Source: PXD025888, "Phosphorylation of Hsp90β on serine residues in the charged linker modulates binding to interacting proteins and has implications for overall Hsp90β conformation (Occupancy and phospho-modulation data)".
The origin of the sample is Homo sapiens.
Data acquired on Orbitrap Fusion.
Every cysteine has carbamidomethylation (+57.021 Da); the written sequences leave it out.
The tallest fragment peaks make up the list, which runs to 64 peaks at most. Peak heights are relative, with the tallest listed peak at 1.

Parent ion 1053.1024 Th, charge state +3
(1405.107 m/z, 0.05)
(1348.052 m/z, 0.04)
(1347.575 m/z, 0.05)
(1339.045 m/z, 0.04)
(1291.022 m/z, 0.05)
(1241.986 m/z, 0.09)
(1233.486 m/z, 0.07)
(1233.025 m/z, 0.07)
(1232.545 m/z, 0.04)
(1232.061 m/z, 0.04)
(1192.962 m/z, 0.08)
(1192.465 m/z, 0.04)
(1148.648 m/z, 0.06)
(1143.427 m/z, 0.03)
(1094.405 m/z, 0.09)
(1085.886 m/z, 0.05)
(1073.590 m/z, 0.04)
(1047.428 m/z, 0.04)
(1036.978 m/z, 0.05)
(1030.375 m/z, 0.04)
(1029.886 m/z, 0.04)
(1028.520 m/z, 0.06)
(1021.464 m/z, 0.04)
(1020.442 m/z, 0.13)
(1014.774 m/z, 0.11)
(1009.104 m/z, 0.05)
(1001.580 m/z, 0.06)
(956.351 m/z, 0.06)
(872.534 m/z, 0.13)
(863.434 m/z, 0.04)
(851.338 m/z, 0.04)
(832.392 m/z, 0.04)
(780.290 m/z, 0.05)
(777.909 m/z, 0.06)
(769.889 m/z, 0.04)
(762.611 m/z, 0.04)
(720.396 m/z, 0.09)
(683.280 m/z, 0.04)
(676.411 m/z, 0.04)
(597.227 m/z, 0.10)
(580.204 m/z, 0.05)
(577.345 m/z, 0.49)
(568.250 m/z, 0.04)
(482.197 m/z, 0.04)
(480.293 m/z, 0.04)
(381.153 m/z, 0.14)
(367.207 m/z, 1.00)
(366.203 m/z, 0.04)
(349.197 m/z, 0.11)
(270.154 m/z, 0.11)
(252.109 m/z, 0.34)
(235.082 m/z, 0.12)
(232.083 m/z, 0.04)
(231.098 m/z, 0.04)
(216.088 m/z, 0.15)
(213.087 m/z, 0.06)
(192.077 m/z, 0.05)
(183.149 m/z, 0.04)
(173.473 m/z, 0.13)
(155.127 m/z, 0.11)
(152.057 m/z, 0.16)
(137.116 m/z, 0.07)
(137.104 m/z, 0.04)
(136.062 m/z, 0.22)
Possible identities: {"NHETDGGS[Phospho]AHGDDDDDGPHFEPVVPLPDK[Label:13C(6)15N(2)]": 0.99}
Molecular formula: C123[13C]6H186N35[15N]2O54P | Share of listed intensity explained: 68% | From protein: E3 SUMO-protein ligase RanBP2 (RANBP2, P49792) | Protein positions: 1153-1181 | Measured neutral mass: 3156.285 Da
Marked peaks:
(1405.107 m/z, 0.05) "unassigned"
(1348.052 m/z, 0.04) "unassigned"
(1347.575 m/z, 0.05) "unassigned"
(1339.045 m/z, 0.04) "unassigned"
(1291.022 m/z, 0.05) "unassigned"
(1241.986 m/z, 0.09) "b24-H3PO4++"
(1233.486 m/z, 0.07) "unassigned"
(1233.025 m/z, 0.07) "unassigned"
(1232.545 m/z, 0.04) "y24-H3PO4++ isotope"
(1232.061 m/z, 0.04) "y24-H3PO4++"
(1192.962 m/z, 0.08) "b23-H3PO4++ isotope"
(1192.465 m/z, 0.04) "b23-H3PO4++"
(1148.648 m/z, 0.06) "y10+"
(1143.427 m/z, 0.03) "unassigned"
(1094.405 m/z, 0.09) "b21-H3PO4++"
(1085.886 m/z, 0.05) "unassigned"
(1073.590 m/z, 0.04) "unassigned"
(1047.428 m/z, 0.04) "parent-NH3+++"
(1036.978 m/z, 0.05) "unassigned"
(1030.375 m/z, 0.04) "b20-H3PO4++ isotope"
(1029.886 m/z, 0.04) "b20-H3PO4++"
(1028.520 m/z, 0.06) "unassigned"
(1021.464 m/z, 0.04) "unassigned"
(1020.442 m/z, 0.13) "parent-H3PO4+++"
(1014.774 m/z, 0.11) "unassigned"
(1009.104 m/z, 0.05) "unassigned"
(1001.580 m/z, 0.06) "y9+"
(956.351 m/z, 0.06) "b19-H3PO4++"
(872.534 m/z, 0.13) "y8+"
(863.434 m/z, 0.04) "unassigned"
(851.338 m/z, 0.04) "b9-H3PO4+"
(832.392 m/z, 0.04) "unassigned"
(780.290 m/z, 0.05) "b8-H3PO4+"
(777.909 m/z, 0.06) "y14++"
(769.889 m/z, 0.04) "unassigned"
(762.611 m/z, 0.04) "unassigned"
(720.396 m/z, 0.09) "y13++"
(683.280 m/z, 0.04) "unassigned"
(676.411 m/z, 0.04) "y6+"
(597.227 m/z, 0.10) "b5+"
(580.204 m/z, 0.05) "b5-NH3+"
(577.345 m/z, 0.49) "y5+"
(568.250 m/z, 0.04) "unassigned"
(482.197 m/z, 0.04) "b4+"
(480.293 m/z, 0.04) "y4+"
(381.153 m/z, 0.14) "b3+"
(367.207 m/z, 1.00) "y3+"
(366.203 m/z, 0.04) "unassigned"
(349.197 m/z, 0.11) "y3-H2O+"
(270.154 m/z, 0.11) "y2+"
(252.109 m/z, 0.34) "b2+"
(235.082 m/z, 0.12) "b2-NH3+"
(232.083 m/z, 0.04) "unassigned"
(231.098 m/z, 0.04) "ET internal"
(216.088 m/z, 0.15) "unassigned"
(213.087 m/z, 0.06) "PD internal"
(192.077 m/z, 0.05) "unassigned"
(183.149 m/z, 0.04) "unassigned"
(173.473 m/z, 0.13) "unassigned"
(155.127 m/z, 0.11) "y1+"
(152.057 m/z, 0.16) "unassigned"
(137.116 m/z, 0.07) "y1-H2O+"
(137.104 m/z, 0.04) "unassigned"
(136.062 m/z, 0.22) "unassigned"